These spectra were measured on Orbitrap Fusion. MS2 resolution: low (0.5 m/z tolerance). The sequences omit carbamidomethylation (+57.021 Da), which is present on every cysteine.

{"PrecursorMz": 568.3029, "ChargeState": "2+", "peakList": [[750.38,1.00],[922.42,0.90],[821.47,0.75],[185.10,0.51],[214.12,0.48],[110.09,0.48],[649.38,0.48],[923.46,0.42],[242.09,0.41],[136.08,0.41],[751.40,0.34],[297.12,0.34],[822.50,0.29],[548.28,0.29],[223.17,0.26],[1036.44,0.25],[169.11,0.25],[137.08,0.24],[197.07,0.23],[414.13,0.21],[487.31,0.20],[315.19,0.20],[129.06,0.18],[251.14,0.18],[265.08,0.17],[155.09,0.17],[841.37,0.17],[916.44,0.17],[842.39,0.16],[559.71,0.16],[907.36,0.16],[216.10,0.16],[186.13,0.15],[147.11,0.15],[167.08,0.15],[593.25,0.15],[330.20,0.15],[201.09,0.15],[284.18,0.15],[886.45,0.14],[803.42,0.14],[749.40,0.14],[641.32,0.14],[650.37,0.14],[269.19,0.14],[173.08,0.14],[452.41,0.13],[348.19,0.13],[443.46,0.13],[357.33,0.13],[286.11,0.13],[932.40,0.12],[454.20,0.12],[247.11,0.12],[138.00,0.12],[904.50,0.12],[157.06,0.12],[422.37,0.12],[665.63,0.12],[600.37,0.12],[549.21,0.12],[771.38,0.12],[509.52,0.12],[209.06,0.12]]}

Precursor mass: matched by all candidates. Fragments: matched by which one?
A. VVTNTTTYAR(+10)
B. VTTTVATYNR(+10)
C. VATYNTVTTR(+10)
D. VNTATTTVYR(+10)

VNTATTTVYR(+10), option D.

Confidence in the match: very high
Ions assigned: 750.38 = y6, 922.42 = y8, 821.47 = y7, 185.10 = y1, 214.12 = b2, 649.38 = y5, 923.46 = y8 isotope, 136.08 = imm Y, 751.40 = y6 isotope, 297.12 = b3-H2O, 822.50 = y7 isotope, 548.28 = y4, 1036.44 = y9, 197.07 = b2-NH3, 487.31 = b5, 315.19 = b3, 167.08 = y1-H2O, 330.20 = y2-H2O, 803.42 = y7-H2O, 650.37 = y5 isotope, 348.19 = y2, 904.50 = y8-H2O, 549.21 = y4 isotope, 771.38 = b8-NH3